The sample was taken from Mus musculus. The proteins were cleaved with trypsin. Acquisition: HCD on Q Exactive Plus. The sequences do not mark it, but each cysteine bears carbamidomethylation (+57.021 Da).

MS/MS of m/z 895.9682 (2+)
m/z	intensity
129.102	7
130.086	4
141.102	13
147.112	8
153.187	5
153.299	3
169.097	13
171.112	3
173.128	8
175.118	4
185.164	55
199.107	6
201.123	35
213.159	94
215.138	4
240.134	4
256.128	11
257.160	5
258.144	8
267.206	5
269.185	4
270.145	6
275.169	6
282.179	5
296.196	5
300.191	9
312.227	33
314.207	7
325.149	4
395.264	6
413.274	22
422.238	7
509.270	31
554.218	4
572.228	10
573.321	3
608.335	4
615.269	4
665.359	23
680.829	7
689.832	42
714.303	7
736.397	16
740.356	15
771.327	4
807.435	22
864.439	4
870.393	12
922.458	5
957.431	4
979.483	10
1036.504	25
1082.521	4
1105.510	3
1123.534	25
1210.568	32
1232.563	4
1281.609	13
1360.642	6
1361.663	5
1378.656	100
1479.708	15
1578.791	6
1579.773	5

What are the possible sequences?
LVVTPASSGGDAAGVSFQK
P(correct): 0.99
Next best: none

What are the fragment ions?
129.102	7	y1-H2O
130.086	4	y1-NH3
141.102	13	internal PA-CO
147.112	8	y1
153.187	5	unknown
153.299	3	unknown
169.097	13	internal PA
171.112	3	internal TP-CO
173.128	8	internal VT-CO
175.118	4	unknown
185.164	55	a2
199.107	6	internal TP
201.123	35	internal VT
213.159	94	b2
215.138	4	unknown
240.134	4	unknown
256.128	11	internal PAS
257.160	5	y2-H2O
258.144	8	y2-NH3
267.206	5	unknown
269.185	4	unknown
270.145	6	internal TPA
275.169	6	y2
282.179	5	internal VVT-H2O
296.196	5	unknown
300.191	9	internal VVT
312.227	33	b3
314.207	7	unknown
325.149	4	unknown
395.264	6	b4-H2O
413.274	22	b4
422.238	7	y3
509.270	31	y4
554.218	4	unknown
572.228	10	unknown
573.321	3	unknown
608.335	4	y5
615.269	4	unknown
665.359	23	y6
680.829	7	y15-H2O++
689.832	42	y15++
714.303	7	unknown
736.397	16	y7
740.356	15	y16++
771.327	4	unknown
807.435	22	y8
864.439	4	unknown
870.393	12	unknown
922.458	5	y9
957.431	4	unknown
979.483	10	y10
1036.504	25	y11
1082.521	4	unknown
1105.510	3	unknown
1123.534	25	y12
1210.568	32	y13
1232.563	4	unknown
1281.609	13	y14
1360.642	6	y15-H2O
1361.663	5	unknown
1378.656	100	y15
1479.708	15	y16
1578.791	6	unknown
1579.773	5	unknown

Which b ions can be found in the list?
b2, b3 and b4.

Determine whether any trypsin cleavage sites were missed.
Zero.